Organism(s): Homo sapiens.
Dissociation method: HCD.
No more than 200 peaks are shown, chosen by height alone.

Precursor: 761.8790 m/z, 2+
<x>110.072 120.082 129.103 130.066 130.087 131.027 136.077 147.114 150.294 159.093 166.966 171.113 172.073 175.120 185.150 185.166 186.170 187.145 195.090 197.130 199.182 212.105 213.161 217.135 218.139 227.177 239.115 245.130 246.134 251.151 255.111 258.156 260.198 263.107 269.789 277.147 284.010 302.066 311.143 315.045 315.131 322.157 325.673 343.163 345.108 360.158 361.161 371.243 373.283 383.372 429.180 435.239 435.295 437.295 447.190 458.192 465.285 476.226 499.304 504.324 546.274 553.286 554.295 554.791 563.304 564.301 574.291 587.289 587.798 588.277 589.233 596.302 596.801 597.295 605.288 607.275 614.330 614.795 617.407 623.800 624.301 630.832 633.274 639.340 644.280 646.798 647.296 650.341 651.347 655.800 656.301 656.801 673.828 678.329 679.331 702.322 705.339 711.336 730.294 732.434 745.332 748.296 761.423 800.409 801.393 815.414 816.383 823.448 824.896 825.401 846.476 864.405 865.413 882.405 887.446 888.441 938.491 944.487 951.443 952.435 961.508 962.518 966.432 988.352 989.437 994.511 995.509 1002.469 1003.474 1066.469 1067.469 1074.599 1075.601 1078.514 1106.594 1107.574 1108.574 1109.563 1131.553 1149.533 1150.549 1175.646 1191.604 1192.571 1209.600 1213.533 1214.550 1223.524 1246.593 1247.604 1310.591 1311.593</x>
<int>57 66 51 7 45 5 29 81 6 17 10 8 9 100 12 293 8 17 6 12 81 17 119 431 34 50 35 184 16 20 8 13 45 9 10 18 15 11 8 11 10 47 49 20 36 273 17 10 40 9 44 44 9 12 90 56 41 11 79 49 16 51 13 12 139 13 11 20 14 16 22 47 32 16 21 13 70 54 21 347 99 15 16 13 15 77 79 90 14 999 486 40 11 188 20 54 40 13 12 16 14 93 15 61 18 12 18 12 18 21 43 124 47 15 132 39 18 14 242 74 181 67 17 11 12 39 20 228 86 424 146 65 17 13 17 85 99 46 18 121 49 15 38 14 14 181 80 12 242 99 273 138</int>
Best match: IVPFDSWDQLM[Oxidation]R
Estimated confidence: 99%
Modifications: oxidation on M11
Calculated mass: 1521.7286 Da
Intensity explained: 71%
Protein: Tumor necrosis factor receptor superfamily member 10A (TNFRSF10A, O00220)
Neutral mass: 1521.743 Da
Marked peaks:
120.08,Imm-F
159.09,Imm-W
175.12,y1
185.17,a2
186.17,a2 isotope
197.13,int VP
213.16,b2
217.14,int PF-CO
218.14,int PF-CO isotope
245.13,int PF
246.13,int PF isotope
258.16,y2-CH4SO
263.11,int FD
322.16,y2
360.16,int PFD
361.16,int PFD isotope
371.24,y3-CH4SO
435.24,y3
447.19,int PFDS
476.23,y7^2+
499.30,y4-CH4SO
546.27,y4-NH3
563.30,y4
607.28,y9^2+
614.33,y5-CH4SO
623.80,y10-CH4SO^2+
624.30,y10-CH4SO^2+ isotope
633.27,int PFDSW
646.80,y10-H2O^2+
647.30,y10-H2O^2+ isotope
655.80,y10^2+
656.30,y10^2+ isotope
656.80,y10^2+ 2nd isotope
678.33,y5
679.33,y5 isotope
705.34,y11^2+
748.30,int PFDSWD
800.41,y6-CH4SO
864.41,y6
865.41,y6 isotope
887.45,y7-CH4SO
951.44,y7
1002.47,y8-CH4SO
1003.47,y8-CH4SO isotope
1066.47,y8
1067.47,y8 isotope
1149.53,y9-CH4SO
1213.53,y9
1246.59,y10-CH4SO
1247.60,y10-CH4SO isotope
1310.59,y10
1311.59,y10 isotope